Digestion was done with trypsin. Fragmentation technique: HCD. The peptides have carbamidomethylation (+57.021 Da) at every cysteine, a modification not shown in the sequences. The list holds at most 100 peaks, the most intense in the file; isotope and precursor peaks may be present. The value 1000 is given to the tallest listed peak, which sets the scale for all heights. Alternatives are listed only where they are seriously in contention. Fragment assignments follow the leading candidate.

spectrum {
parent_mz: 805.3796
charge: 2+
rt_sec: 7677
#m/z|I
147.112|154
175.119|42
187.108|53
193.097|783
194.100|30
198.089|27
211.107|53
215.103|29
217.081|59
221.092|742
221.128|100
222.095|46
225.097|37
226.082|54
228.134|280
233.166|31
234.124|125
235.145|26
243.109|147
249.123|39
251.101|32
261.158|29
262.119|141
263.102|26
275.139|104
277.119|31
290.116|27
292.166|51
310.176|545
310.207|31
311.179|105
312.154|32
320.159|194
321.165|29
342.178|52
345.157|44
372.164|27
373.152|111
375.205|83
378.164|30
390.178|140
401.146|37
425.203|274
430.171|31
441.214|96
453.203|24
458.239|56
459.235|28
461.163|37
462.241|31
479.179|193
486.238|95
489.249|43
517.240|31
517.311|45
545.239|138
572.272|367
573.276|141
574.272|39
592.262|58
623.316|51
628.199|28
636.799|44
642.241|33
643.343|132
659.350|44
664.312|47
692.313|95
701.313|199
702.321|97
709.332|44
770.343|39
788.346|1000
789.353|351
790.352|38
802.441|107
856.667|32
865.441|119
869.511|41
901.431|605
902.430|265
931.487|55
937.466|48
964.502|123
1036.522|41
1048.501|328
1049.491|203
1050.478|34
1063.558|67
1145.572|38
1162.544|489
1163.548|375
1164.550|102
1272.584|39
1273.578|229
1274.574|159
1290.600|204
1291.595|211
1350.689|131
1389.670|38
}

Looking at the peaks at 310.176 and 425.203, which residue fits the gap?
The residue mass of aspartate (D) is 115.027, which matches the gap of 115.027.

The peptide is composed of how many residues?
Residues: 13.

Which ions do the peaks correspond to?
147.112 [y1 +K] | 310.176 [y2 +Y] | 425.203 [y3 +D] | 572.272 [y4 +F] | 701.313 [y5 +E] | 788.346 [y6 +S] | 901.431 [y7 +I] | 1048.501 [y8 +F] | 1162.544 [y9 +N] | 1290.600 [y10 +Q] | 1389.670 [y11 +V] | 221.092 [b2 +GY] | 320.159 [b3 +V] | 709.332 [b6 +QNF] | 770.343 [y6-H2O] | 1272.584 [y10-H2O] | 1273.578 [y10-NH3] | 636.799 [y10-H2O^2+] | 545.239 [b5-NH3] | 193.097 [a2] | 292.166 [a3] | 217.081 [int(SE)] | 228.134 [int(VQ)] | 233.166 [int(FI-CO)] | 234.124 [int(NF-CO)] | 243.109 [int(QN)] | 249.123 [int(EF-CO)] | 261.158 [int(FI)] | 262.119 [int(NF)] | 263.102 [int(FD)] | 277.119 [int(EF)] | 342.178 [int(VQN)] | 375.205 [int(NFI)] | 390.178 [int(QNF)] | 479.179 [int(SEFD)] | 489.249 [int(VQNF)] | 194.100 [a2 isotope] | 222.095 [b2 isotope] | 311.179 [y2 isotope] | 321.165 [b3 isotope] | 573.276 [y4 isotope] | 702.321 [y5 isotope] | 789.353 [y6 isotope] | 790.352 [y6 2nd isotope] | 902.430 [y7 isotope] | 1163.548 [y9 isotope] | 1164.550 [y9 2nd isotope] | 1274.574 [y10-NH3 isotope] | 1291.595 [y10 isotope]

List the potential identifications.
GYVQNFISEFDYK, 0.99

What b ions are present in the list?
b2, b3 and b6.

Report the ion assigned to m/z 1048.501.
Identity of m/z 1048.501: y8 - the last 8 residues (FISEFDYK), charge 1+.